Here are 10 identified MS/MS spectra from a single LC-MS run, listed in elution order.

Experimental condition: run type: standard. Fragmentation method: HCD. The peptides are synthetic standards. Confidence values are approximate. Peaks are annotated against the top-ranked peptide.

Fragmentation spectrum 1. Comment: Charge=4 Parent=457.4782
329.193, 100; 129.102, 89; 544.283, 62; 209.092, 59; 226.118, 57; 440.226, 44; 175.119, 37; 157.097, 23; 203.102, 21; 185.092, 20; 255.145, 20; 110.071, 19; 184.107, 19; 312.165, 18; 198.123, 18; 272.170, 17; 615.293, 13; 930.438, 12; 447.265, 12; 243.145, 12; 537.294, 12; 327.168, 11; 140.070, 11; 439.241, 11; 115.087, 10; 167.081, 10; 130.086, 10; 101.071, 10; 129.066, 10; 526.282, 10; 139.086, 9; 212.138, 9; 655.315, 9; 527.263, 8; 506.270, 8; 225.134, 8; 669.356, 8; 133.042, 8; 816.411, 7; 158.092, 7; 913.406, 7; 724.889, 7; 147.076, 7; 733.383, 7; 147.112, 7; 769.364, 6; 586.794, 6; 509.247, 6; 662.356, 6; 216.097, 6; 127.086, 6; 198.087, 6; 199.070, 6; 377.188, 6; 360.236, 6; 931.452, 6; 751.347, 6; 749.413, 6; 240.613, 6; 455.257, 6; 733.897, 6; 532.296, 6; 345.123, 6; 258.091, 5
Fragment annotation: 101.071 [immonium Q], 133.042 [immonium C(cam)], 157.097 [PS-28 internal], 158.092 [y1-17], 167.081 [PS-18 internal], 175.119 [y1], 185.092 [PS internal], 198.087 [QS-18 internal], 216.097 [QS internal], 225.134 [b2-18], 226.118 [b2-17], 243.145 [b2], 255.145 [y2-17], 258.091 [C[Carbamidomethyl]P internal], 272.170 [y2], 312.165 [y3-17], 327.168 [PQT internal], 329.193 [y3], 345.123 [C[Carbamidomethyl]PS internal], 439.241 [y4-18], 440.226 [y4-17], 455.257 [KPQT internal], 544.283 [y5], 615.293 [PQTKC[Carbamidomethyl] internal], 655.315 [y6-17], 769.364 [y8-17]
Rank 1: NKPQTKC[Carbamidomethyl]PSGGQSQGPR (probable)
Precursor neutral mass: 1825.884 Da

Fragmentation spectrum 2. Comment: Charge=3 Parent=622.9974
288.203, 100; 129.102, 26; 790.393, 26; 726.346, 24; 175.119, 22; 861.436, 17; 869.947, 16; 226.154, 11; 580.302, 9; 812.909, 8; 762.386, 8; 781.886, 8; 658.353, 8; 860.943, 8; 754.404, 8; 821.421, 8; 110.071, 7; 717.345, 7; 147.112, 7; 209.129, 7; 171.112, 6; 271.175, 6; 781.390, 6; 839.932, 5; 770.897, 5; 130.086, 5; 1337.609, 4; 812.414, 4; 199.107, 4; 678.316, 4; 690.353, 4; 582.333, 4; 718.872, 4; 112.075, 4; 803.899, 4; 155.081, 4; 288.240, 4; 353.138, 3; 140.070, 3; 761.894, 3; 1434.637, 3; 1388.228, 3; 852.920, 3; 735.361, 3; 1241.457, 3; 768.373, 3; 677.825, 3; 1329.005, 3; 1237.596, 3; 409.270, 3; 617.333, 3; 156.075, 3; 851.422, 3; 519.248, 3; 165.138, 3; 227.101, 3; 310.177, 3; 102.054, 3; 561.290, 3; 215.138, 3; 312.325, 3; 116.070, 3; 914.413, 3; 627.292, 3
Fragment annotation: 102.054 [immonium E], 155.081 [GP internal], 175.119 [y1], 199.107 [b4-17^2], 209.129 [b2-17], 226.154 [b2], 227.101 [PE internal], 271.175 [y2-17], 288.203 [y2], 310.177 [b3-17], 561.290 [y5], 580.302 [y16^3], 617.333 [parent-17^3], 658.353 [y6], 690.353 [y12-17^2], 718.872 [y13-17^2], 761.894 [y14-18^2], 762.386 [y14-17^2], 770.897 [y14^2], 781.390 [b15-18^2], 781.886 [b15-17^2], 790.393 [b15^2], 812.414 [y15-18^2], 812.909 [y15-17^2], 821.421 [y15^2], 860.943 [y16-18^2], 861.436 [y16-17^2], 869.947 [y16^2]
Rank 1: KPTSGPEEARRPASDIR (probable)
Precursor neutral mass: 1865.970 Da

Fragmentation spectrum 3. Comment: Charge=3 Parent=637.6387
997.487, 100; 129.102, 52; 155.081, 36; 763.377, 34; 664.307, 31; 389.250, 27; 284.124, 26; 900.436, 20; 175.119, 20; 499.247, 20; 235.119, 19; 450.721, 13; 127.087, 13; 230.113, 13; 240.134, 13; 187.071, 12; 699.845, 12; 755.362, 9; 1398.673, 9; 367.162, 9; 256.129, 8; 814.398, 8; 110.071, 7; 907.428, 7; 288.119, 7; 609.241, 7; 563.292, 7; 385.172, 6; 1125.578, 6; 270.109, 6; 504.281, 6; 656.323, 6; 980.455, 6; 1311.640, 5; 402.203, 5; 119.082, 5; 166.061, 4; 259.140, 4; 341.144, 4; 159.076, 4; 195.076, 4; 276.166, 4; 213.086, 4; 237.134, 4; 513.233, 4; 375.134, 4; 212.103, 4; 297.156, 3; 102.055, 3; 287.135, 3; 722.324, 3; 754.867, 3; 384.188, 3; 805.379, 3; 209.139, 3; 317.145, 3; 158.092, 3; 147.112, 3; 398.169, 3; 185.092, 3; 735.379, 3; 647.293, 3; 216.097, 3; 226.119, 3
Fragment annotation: 102.055 [immonium E], 110.071 [immonium H], 127.087 [a2], 155.081 [b2], 158.092 [y1-17], 159.076 [GE-28 internal], 175.119 [y1], 187.071 [GE internal], 209.139 [HV-28 internal], 212.103 [TQ-18 internal], 216.097 [QS internal], 230.113 [TQ internal], 235.119 [PH internal], 237.134 [HV internal], 256.129 [a3], 259.140 [y2-17], 270.109 [GET-18 internal], 276.166 [y2], 284.124 [b3], 288.119 [GET internal], 317.145 [TQS internal], 367.162 [b4-18], 375.134 [VC[Carbamidomethyl]D internal], 385.172 [b4], 389.250 [y3], 450.721 [y7^2], 499.247 [y8^2], 504.281 [y4], 513.233 [b5], 563.292 [y9^2], 609.241 [PHVC[Carbamidomethyl]D internal], 656.323 [y11^2], 664.307 [y5], 699.845 [y12^2], 722.324 [PHVC[Carbamidomethyl]DI internal], 754.867 [y13-18^2], 755.362 [y13-17^2], 763.377 [y6], 814.398 [y14^2], 900.436 [y7], 907.428 [y16^2], 980.455 [y8-17], 997.487 [y8], 1125.578 [y9], 1311.640 [y11], 1398.673 [y12]
Rank 1: PGETQSGEKPHVC[Carbamidomethyl]DITR (confident)
Precursor neutral mass: 1909.894 Da

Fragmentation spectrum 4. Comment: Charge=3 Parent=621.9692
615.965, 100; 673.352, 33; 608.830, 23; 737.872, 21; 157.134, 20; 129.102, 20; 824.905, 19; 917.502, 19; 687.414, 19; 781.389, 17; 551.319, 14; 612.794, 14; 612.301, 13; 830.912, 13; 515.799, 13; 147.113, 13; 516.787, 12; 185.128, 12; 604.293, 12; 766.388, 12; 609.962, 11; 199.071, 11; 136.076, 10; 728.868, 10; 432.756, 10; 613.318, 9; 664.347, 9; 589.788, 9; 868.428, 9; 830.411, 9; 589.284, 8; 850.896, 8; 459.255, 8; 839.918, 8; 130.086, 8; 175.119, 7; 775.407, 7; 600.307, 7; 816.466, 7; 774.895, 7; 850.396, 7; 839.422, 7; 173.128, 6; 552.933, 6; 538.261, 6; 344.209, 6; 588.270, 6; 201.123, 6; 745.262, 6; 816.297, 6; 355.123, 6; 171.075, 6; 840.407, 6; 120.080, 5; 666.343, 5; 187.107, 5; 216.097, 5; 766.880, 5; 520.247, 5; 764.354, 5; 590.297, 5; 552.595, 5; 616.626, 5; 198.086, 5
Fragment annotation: 129.102 [y1-18], 130.086 [y1-17], 147.113 [y1], 157.134 [AL-28 internal], 173.128 [SI-28 internal], 185.128 [AL internal], 198.086 [b2-18], 199.071 [b2-17], 201.123 [SI internal], 216.097 [b2], 344.209 [y6^2], 459.255 [y8^2], 515.799 [y9^2], 551.319 [y10^2], 608.830 [y11^2], 615.965 [parent-18^3], 664.347 [y12-18^2], 673.352 [y12^2], 687.414 [y6], 728.868 [y13-18^2], 737.872 [y13^2], 745.262 [b7-18], 781.389 [y14^2], 816.297 [b8-18], 816.466 [y7], 824.905 [y15^2], 850.396 [b16-18^2], 850.896 [b16-18^2 13C], 868.428 [y16^2], 917.502 [y8]
Rank 1: QSSSEEDALTEPRSSIK (confident)
Precursor neutral mass: 1862.886 Da

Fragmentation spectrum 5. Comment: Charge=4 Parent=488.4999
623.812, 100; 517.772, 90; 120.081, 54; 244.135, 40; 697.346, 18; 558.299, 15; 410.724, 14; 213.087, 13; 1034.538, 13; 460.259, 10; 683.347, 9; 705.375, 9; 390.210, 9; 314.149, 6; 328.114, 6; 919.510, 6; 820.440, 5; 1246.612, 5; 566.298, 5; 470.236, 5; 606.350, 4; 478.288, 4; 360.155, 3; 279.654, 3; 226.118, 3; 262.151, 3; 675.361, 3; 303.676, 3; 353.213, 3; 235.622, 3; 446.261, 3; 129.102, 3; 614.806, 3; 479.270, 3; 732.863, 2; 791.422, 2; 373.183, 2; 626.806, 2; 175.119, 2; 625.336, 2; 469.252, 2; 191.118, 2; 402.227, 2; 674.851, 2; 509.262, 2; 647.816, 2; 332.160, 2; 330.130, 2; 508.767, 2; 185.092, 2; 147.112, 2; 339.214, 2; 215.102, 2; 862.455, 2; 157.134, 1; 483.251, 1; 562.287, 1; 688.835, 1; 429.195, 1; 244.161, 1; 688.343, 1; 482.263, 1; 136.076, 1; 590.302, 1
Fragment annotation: 120.081 [immonium F], 175.119 [y1], 185.092 [DP-28 internal], 213.087 [DP internal], 215.102 [VD internal], 226.118 [PQ internal], 235.622 [y4-17^2], 244.135 [y4^2], 262.151 [y2], 279.654 [y5^2], 303.676 [b5^2], 328.114 [DPD internal], 330.130 [DVD internal], 353.213 [b6^2], 360.155 [PDF internal], 373.183 [y3-17], 390.210 [y3], 410.724 [b7^2], 429.195 [VDVD internal], 460.259 [b8^2], 469.252 [y4-18], 470.236 [y4-17], 478.288 [b4], 508.767 [b9-18^2], 509.262 [b9-17^2], 517.772 [b9^2], 558.299 [y5], 566.298 [b10^2], 606.350 [b5], 614.806 [b11-18^2], 623.812 [b11^2], 688.343 [y6-17], 688.835 [b12-17^2], 697.346 [b12^2], 732.863 [b13^2], 820.440 [b7], 919.510 [b8], 1034.538 [b9], 1246.612 [b11]
Rank 1: LRAHQVDVDPDFAPQSR (confident)
Precursor neutral mass: 1949.970 Da

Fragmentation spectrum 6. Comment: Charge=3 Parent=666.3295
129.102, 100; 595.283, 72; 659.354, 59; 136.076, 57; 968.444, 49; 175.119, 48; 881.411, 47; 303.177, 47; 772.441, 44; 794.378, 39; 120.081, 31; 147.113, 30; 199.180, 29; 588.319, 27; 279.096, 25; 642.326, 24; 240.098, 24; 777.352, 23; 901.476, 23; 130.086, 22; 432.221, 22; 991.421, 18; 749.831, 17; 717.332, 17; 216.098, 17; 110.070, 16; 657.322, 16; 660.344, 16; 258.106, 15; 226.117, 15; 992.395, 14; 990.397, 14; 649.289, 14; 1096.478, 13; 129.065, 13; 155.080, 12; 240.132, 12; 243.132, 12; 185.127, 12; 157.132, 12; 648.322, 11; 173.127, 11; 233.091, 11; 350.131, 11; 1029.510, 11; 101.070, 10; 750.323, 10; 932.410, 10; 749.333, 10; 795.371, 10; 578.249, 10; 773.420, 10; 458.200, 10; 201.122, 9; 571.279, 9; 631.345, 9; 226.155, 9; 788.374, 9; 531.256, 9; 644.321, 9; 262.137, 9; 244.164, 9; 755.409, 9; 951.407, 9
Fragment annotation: 101.070 [immonium Q], 136.076 [immonium Y], 157.132 [LA-28 internal], 175.119 [y1], 185.127 [LA internal], 216.098 [QS internal], 240.098 [EQ-18 internal], 243.132 [IE internal], 258.106 [EQ internal], 303.177 [y2], 432.221 [y3], 588.319 [b5], 595.283 [y4], 642.326 [b6-17], 649.289 [y5-17], 659.354 [b6], 755.409 [b7-17], 772.441 [b7], 777.352 [y6-17], 794.378 [y6], 881.411 [y7], 901.476 [b8], 951.407 [y8-17], 968.444 [y8]
Rank 1: KTMNLAIEQSSQAYEQR (confident)
Precursor neutral mass: 1995.967 Da

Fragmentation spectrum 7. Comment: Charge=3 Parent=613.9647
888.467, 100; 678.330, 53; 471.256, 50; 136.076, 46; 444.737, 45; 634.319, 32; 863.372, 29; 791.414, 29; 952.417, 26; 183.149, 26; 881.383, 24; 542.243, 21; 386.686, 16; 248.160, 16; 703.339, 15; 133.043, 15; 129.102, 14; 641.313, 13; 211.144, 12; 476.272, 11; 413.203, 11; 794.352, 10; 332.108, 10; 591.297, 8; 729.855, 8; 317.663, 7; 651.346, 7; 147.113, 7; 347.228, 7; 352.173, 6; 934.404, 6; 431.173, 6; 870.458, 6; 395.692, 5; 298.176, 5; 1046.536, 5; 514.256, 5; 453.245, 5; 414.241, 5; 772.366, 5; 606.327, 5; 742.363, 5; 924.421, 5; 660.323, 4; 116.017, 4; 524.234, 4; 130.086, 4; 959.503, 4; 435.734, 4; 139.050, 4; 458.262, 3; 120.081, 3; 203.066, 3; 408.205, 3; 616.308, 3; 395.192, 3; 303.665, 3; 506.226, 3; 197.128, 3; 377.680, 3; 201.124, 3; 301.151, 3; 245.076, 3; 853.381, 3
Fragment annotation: 129.102 [y1-18], 130.086 [y1-17], 133.043 [immonium C(cam)], 136.076 [immonium Y], 147.113 [y1], 183.149 [PL-28 internal], 201.124 [LS internal], 203.066 [SD internal], 211.144 [PL internal], 245.076 [DE internal], 248.160 [y2], 298.176 [PLS internal], 301.151 [b3], 317.663 [b6^2], 332.108 [SDE internal], 347.228 [y3], 413.203 [PLSD internal], 435.734 [y8-18^2], 444.737 [y8^2], 453.245 [b5-18], 458.262 [y4-18], 471.256 [b5], 476.272 [y4], 542.243 [PLSDE internal], 591.297 [y5], 606.327 [a6], 616.308 [b6-18], 634.319 [b6], 641.313 [PLSDEV internal], 660.323 [y6-18], 678.330 [y6], 791.414 [y7], 794.352 [b7], 853.381 [a8], 863.372 [b8-18], 870.458 [y8-18], 881.383 [b8], 888.467 [y8], 924.421 [a9], 934.404 [b9-18], 952.417 [b9], 959.503 [y9], 1046.536 [y10]
Rank 1: KGDLGYC[Carbamidomethyl]SAPLSDEVTK (confident)
Precursor neutral mass: 1838.872 Da

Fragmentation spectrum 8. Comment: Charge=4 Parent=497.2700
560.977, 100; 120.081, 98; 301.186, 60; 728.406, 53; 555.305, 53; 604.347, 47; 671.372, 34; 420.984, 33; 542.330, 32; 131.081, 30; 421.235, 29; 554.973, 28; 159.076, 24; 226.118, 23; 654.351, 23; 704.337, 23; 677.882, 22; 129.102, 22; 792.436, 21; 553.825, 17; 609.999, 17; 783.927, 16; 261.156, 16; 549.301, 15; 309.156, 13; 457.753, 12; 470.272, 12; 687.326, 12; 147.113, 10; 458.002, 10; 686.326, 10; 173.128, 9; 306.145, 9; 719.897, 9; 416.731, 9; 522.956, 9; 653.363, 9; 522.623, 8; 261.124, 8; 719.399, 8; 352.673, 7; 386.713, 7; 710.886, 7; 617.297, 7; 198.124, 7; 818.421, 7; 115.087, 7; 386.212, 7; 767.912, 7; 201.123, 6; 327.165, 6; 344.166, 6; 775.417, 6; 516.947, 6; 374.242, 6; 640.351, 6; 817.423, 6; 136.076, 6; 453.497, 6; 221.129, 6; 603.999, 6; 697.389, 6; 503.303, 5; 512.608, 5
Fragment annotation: 120.081 [immonium F], 129.102 [y1-18], 131.081 [y2^2], 147.113 [y1], 159.076 [b2], 198.124 [PQ-28 internal], 226.118 [PQ internal], 261.156 [y2], 306.145 [b3], 309.156 [PQT-18 internal], 327.165 [PQT internal], 374.242 [y3], 386.212 [TQR internal], 420.984 [y14^4], 421.235 [y14^4 13C], 457.753 [y15^4], 458.002 [y15^4 13C], 503.303 [y8^2], 553.825 [y9^2], 560.977 [y14^3], 604.347 [y10^2], 609.999 [y15^3], 677.882 [y11^2], 719.399 [y12-18^2], 719.897 [y12-17^2], 728.406 [y12^2], 783.927 [y13-17^2], 792.436 [y13^2]
Rank 1: SAFPQTFTTQRPLHINK (confident)
Precursor neutral mass: 1985.051 Da

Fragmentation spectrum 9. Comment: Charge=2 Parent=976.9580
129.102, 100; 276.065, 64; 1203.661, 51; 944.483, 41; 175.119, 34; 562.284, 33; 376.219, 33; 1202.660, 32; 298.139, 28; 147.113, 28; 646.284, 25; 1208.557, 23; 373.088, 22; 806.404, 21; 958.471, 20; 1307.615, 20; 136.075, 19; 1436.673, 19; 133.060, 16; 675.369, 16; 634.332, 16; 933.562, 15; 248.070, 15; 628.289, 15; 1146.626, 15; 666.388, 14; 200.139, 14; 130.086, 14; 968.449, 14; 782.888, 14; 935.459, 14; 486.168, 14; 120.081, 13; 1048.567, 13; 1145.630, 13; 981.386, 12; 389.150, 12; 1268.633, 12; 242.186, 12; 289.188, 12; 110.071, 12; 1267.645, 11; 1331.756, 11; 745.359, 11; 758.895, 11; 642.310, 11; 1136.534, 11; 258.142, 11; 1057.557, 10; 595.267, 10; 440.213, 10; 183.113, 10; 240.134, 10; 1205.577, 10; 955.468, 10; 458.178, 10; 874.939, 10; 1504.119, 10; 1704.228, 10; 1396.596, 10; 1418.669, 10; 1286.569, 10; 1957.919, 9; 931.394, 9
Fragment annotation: 129.102 [y1-18], 130.086 [y1-17], 147.113 [y1], 200.139 [y2-18], 248.070 [a2], 276.065 [b2], 289.188 [y3], 376.219 [y4], 389.150 [b3], 562.284 [y6], 646.284 [b5], 675.369 [y7], 745.359 [b6], 782.888 [y14^2], 806.404 [y8], 935.459 [y9], 968.449 [parent-17^2], 1208.557 [y11], 1307.615 [y12], 1418.669 [y13-18], 1436.673 [y13]
Rank 1: DC[Carbamidomethyl]IKEVC[Carbamidomethyl]LEMLGESAAK (confident)
Precursor neutral mass: 1951.901 Da

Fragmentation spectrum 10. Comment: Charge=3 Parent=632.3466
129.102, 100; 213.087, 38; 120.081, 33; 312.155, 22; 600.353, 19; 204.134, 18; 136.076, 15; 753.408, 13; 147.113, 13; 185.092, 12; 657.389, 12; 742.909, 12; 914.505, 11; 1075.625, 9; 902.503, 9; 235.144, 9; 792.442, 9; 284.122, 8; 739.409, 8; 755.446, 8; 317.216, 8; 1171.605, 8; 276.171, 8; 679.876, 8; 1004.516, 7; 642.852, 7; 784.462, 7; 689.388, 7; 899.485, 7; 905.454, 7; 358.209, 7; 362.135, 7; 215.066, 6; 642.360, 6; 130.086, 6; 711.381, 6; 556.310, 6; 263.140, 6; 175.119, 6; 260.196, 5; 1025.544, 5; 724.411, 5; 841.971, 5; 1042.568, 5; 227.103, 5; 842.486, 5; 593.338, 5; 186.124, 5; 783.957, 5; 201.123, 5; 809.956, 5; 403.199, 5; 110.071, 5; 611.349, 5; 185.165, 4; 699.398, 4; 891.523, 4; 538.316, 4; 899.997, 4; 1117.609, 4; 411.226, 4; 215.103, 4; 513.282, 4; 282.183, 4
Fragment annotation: 129.102 [y1-18], 130.086 [y1-17], 147.113 [y1], 185.092 [a2], 186.124 [y2-18], 204.134 [y2], 213.087 [b2], 312.155 [b3], 317.216 [y3], 411.226 [b4], 513.282 [y9-17^2], 593.338 [b6-18], 600.353 [y5], 611.349 [b6], 642.852 [y11^2], 699.398 [y12^2], 711.381 [y6-18], 724.411 [b7], 742.909 [y13^2], 792.442 [y14^2], 841.971 [y15^2], 899.485 [y16^2], 914.505 [y8], 1025.544 [y9-17], 1042.568 [y9], 1171.605 [y10]
Rank 1: PDVVSLLEQGKEPWLGK (confident)
Precursor neutral mass: 1894.018 Da